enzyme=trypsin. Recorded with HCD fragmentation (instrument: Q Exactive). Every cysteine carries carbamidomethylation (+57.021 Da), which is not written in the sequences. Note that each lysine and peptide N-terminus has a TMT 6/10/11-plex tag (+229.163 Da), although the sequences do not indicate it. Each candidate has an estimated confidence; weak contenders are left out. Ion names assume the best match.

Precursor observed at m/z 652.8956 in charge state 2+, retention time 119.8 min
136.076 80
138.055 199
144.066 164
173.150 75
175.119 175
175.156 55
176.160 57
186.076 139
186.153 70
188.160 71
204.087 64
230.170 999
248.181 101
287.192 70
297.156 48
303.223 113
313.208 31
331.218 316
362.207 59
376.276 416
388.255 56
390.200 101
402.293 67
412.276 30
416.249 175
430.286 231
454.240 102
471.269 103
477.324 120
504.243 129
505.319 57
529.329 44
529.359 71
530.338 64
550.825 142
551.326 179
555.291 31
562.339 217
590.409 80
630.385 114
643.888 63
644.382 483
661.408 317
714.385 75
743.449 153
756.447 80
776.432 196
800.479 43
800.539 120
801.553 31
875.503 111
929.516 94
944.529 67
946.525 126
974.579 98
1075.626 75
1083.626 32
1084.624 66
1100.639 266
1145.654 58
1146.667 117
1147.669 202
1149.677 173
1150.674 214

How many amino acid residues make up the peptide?
The peptide is 8 residues long.

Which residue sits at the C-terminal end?
K, lysine.

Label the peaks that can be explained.
y1 = 376.28, y2 = 505.32, y3 = 562.34, y4 = 661.41, y5 = 776.43, y6 = 875.50, y7 = 974.58, b1 = 331.22, b2 = 430.29, b3 = 529.36, b4 = 644.38, b5 = 743.45, b6 = 800.48, b7 = 929.52, b2-H2O = 412.28, a1 = 303.22, a2 = 402.29, parent-H2O++ = 643.89, tag ion = 230.17

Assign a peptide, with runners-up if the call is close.
TVVDVGEK, 99%

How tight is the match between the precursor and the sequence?
The theoretical value, m/z 652.8949, yields a relative error of +1.0 ppm.

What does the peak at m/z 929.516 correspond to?
Peak m/z 929.516 -> b7: the first 7 residues (TVVDVGE), charge 1+.

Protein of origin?
Tetratricopeptide repeat protein 7B (TTC7B, Q86TV6), residues 457 to 464.